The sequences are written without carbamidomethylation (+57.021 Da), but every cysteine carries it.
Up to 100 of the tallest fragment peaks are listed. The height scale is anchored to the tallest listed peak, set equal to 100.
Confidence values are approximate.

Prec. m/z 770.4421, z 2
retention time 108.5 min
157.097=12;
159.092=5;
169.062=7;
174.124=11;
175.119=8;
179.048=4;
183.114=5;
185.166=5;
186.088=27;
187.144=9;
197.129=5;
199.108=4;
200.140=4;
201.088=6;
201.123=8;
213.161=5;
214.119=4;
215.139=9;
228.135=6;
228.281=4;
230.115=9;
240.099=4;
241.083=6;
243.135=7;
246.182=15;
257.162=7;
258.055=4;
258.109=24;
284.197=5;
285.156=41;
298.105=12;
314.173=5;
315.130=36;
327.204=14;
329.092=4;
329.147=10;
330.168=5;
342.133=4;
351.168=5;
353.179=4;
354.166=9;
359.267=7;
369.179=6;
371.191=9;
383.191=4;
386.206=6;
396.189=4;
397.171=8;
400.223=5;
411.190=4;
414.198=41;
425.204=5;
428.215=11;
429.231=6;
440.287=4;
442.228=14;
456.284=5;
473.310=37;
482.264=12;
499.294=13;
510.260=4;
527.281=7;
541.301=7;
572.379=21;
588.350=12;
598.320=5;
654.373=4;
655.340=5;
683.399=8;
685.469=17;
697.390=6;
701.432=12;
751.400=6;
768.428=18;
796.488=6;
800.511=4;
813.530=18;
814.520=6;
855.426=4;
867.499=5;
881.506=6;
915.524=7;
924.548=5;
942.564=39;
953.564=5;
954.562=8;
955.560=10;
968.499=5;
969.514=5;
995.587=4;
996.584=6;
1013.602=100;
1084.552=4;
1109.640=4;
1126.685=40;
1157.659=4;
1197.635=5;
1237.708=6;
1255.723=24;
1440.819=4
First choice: VGQEIAEQLVNLVK
Match probability: 0.99
Alternatives: none in contention
Chemical formula: C68H118N18O22 | Calculated mass: 1538.8668 Da | Explained intensity: 69% | Backbone bonds with an ion: 12 of 13 | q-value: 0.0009
Peak labels:
* 246.182 = y2
* 359.267 = y3
* 473.310 = y4
* 572.379 = y5
* 685.469 = y6
* 813.530 = y7
* 942.564 = y8
* 1013.602 = y9
* 1126.685 = y10
* 1255.723 = y11
* 1440.819 = y13
* 157.097 = b2
* 285.156 = b3
* 414.198 = b4
* 527.281 = b5
* 598.320 = b6
* 855.426 = b8
* 968.499 = b9
* 456.284 = y4-NH3
* 796.488 = y7-NH3
* 924.548 = y8-H2O
* 995.587 = y9-H2O
* 996.584 = y9-NH3
* 1109.640 = y10-NH3
* 1237.708 = y11-H2O
* 683.399 = y12-H2O(2+)
* 396.189 = b4-H2O
* 397.171 = b4-NH3
* 510.260 = b5-NH3
* 257.162 = a3
* 386.206 = a4
* 185.166 = internal LV-CO
* 186.088 = internal GQ
* 200.140 = internal NL-CO
* 201.088 = internal AE
* 213.161 = internal LV
* 214.119 = internal VN
* 215.139 = internal EI-CO
* 228.135 = internal NL
* 230.115 = internal QE-CO
* 240.099 = internal QE-H2O
* 243.135 = internal EI
* 258.109 = internal QE
* 314.173 = internal EIA
* 315.130 = internal GQE
* 327.204 = internal LVN
* 329.147 = internal AEQ
* 371.191 = internal QEI
* 428.215 = internal GQEI
* 440.287 = internal LVNL
* 442.228 = internal QEIA

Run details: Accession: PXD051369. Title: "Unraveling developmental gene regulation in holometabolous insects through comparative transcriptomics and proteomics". The sample originates from Bombyx mori. Recorded for this sample: material: whole animal; time: pupa, day 3 post-pupation; stage: pupa. Digestion of the proteins employed trypsin. The spectra come from Orbitrap Exploris 480, and fragmentation was by HCD.